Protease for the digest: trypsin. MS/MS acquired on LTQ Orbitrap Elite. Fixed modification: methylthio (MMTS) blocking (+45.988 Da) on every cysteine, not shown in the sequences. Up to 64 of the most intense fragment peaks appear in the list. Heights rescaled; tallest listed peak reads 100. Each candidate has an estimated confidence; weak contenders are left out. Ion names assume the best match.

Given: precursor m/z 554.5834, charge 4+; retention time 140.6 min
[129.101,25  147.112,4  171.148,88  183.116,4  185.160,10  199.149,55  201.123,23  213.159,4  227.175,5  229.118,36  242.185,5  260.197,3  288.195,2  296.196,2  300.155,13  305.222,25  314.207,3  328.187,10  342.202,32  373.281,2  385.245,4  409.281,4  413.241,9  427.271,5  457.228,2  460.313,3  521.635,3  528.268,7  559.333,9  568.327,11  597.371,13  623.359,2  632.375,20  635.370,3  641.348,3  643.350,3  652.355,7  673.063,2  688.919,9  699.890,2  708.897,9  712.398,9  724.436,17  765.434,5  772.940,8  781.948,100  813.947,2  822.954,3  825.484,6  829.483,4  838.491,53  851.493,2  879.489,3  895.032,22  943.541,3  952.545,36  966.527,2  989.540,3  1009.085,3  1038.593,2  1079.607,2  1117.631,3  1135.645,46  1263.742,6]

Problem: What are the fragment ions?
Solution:
y1 147.112
y2 260.197
y3 373.281
y4 460.313
y5 597.371
y6 712.398
y7 825.484
y7^2 413.241
y9 1038.593
y10 1135.645
y10^2 568.327
y11 1263.742
y11^2 632.375
y12^2 688.919
y13^2 724.436
y14^2 781.948
y14^3 521.635
y15^2 838.491
y15^3 559.333
y16^2 895.032
y17^2 952.545
y17^3 635.370
y18^2 1009.085
y18^3 673.063
y1-H2O 129.101
y2-H2O 242.185
y10-H2O 1117.631
y14-H2O^2 772.940
y15-H2O^2 829.483
y17-H2O^2 943.541
a2 171.148
int(SL) 201.123
int(VL) 213.159
int(LI) 227.175
int(LD) 229.118
int(SLI-H2O) 296.196
int(IDA) 300.155
int(SLI) 314.207
int(VLD) 328.187
int(LDL) 342.202
int(DLID) 457.228

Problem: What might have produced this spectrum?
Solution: VVLDLIDAIKPNVIDHSLIK
Certainty: high

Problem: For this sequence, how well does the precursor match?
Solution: With a calculated m/z of 554.5820, the error comes to +2.6 ppm.

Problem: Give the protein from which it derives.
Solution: Calponin-homology (CH) domain-containing protein (HPBE_LOCUS20798, A0A3P8B709), residues 546 to 565.

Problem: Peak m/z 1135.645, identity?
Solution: Ion y10 is the peak at m/z 1135.645: the last 10 residues (PNVIDHSLIK), charge 1+.